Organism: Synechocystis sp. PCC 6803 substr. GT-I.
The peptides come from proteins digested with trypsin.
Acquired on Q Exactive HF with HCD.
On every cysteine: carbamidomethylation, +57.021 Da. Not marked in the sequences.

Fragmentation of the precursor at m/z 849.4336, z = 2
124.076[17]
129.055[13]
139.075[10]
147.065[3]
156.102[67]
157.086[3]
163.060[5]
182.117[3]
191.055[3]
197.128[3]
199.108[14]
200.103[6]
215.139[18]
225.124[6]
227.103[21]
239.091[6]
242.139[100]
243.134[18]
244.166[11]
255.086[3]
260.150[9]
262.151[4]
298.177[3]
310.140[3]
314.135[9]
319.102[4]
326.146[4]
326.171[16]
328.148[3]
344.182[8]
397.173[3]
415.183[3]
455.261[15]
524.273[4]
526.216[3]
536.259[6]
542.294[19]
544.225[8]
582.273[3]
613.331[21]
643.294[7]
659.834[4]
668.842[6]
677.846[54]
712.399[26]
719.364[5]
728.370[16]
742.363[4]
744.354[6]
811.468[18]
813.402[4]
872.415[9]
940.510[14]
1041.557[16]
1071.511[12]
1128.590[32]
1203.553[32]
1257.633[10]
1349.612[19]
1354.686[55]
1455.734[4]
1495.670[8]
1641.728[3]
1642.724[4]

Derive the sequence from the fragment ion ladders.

Taking the precursor at m/z 849.4336 with its charge of 2+, we get a neutral mass of 1696.853 Da.

We read the y series from the C-terminus, starting from water plus a proton (19.018):
y2 244.166: +225.148 = a gap (could be K + P, in either order)
y4 455.261: +211.095 = a gap (could be N + P, in either order)
y5 542.294: +87.033 = S
y6 613.331: +71.037 = A
y7 712.399: +99.068 = V
y8 811.468: +99.069 = V
y9 940.510: +129.042 = E
y10 1041.557: +101.047 = T
y11 1128.590: +87.033 = S
y12 1257.633: +129.043 = E
y13 1354.686: +97.053 = P
y14 1455.734: +101.048 = T
From: last y ion; to: whole peptide (MH+); difference: 242.13 = a gap (could be E + L/I, or K + N, in either order)

b series, N-terminal end first, starting from the mass of a proton (1.007):
b2 243.134: +242.127 = a gap (could be E + L/I, or K + N, in either order)
b3 344.182: +101.048 = T

These steps get as far as [gap 242.127]TPESTEVVAS[gap 211.095][gap 225.148], leaving the gaps open.

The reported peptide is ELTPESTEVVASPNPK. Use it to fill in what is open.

242.127 = EL (calculated 242.127)
211.095 = PN (calculated 211.096)
225.148 = PK (calculated 225.148)
The peptide's calculated mass is 1696.852 Da.

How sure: secure, 99%
Annotation:
| m/z | ion |
|---|---|
| 199.108 | internal TP |
| 215.139 | a2 |
| 225.124 | b2-H2O |
| 227.103 | internal PE |
| 243.134 | b2 |
| 244.166 | y2 |
| 310.140 | internal TPE-H2O |
| 314.135 | internal PES |
| 326.171 | b3-H2O |
| 328.148 | internal TPE |
| 344.182 | b3 |
| 415.183 | internal TPES |
| 455.261 | y4 |
| 542.294 | y5 |
| 544.225 | internal PESTE |
| 613.331 | y6 |
| 643.294 | internal PESTEV |
| 668.842 | y13-H2O²⁺ |
| 677.846 | y13²⁺ |
| 712.399 | y7 |
| 719.364 | y14-H2O²⁺ |
| 728.370 | y14²⁺ |
| 811.468 | y8 |
| 940.510 | y9 |
| 1041.557 | y10 |
| 1128.590 | y11 |
| 1257.633 | y12 |
| 1354.686 | y13 |
| 1455.734 | y14 |